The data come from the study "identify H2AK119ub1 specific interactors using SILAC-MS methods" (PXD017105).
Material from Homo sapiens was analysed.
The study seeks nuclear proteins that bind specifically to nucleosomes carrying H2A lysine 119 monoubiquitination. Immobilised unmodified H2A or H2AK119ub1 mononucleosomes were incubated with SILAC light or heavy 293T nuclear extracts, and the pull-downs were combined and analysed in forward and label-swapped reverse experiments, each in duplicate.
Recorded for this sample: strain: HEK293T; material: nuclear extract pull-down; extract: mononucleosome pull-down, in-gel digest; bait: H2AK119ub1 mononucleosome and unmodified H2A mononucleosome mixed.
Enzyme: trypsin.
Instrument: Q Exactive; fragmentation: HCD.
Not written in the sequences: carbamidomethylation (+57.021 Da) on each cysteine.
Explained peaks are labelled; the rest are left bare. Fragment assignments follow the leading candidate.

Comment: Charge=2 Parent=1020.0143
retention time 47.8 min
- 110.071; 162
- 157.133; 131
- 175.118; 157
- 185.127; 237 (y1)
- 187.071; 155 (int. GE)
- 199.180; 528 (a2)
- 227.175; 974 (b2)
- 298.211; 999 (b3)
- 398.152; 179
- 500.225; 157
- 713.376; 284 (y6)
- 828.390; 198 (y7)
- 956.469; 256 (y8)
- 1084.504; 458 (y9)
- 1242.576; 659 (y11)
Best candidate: LIAIGEEASAQQDTANELR[+10.0083]
Chance of being right: 0.90
Other possibilities: n/a
Elemental formula: C78[13C]6H141N21[15N]4O33
Monoisotopic mass: 2038.0206 Da
Explained intensity: 86%
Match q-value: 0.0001
Protein: Myb/SANT-like DNA-binding domain-containing protein 7 (MSANTD7, A0A1W2PQ72)
Species: Homo sapiens